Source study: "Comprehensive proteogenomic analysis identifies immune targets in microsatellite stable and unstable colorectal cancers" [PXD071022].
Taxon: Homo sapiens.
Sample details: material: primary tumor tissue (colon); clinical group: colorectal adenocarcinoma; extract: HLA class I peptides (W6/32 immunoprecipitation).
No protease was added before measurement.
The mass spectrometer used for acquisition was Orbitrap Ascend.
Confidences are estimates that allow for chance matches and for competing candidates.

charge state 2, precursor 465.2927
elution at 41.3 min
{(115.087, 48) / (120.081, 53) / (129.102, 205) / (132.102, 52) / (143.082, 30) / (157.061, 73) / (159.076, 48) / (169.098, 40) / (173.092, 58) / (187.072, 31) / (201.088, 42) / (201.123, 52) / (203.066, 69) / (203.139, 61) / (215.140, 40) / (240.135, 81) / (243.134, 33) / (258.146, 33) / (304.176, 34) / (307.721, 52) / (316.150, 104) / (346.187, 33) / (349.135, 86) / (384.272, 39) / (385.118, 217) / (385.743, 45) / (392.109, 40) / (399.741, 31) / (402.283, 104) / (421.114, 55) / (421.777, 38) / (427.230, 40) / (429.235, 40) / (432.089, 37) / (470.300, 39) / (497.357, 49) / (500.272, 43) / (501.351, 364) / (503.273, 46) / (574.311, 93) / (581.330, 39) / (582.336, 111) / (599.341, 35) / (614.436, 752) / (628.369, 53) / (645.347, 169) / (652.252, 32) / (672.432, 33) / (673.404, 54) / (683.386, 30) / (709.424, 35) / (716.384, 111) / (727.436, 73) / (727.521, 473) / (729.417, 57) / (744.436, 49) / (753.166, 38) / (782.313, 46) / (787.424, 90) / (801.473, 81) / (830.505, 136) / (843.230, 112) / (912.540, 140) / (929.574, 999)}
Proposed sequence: SDILVRKV
Assignment confidence: firm, 99%
PTMs: none
Elemental formula: C41H76N12O12
Theoretical neutral mass: 928.5706 Da
Share of listed intensity explained: 48%
Bonds covered: 5 of 7
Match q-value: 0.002
Organism: Homo sapiens
Labelled peaks: 929.574 = precursor, 614.436 = y5, 727.521 = y6, 501.351 = y4, 316.150 = b3, 402.283 = y3, 203.066 = b2, 307.721 = y5(2+), 497.357 = internal-LVRK, 429.235 = b4, 384.272 = y3-H2O, 421.777 = y7(2+)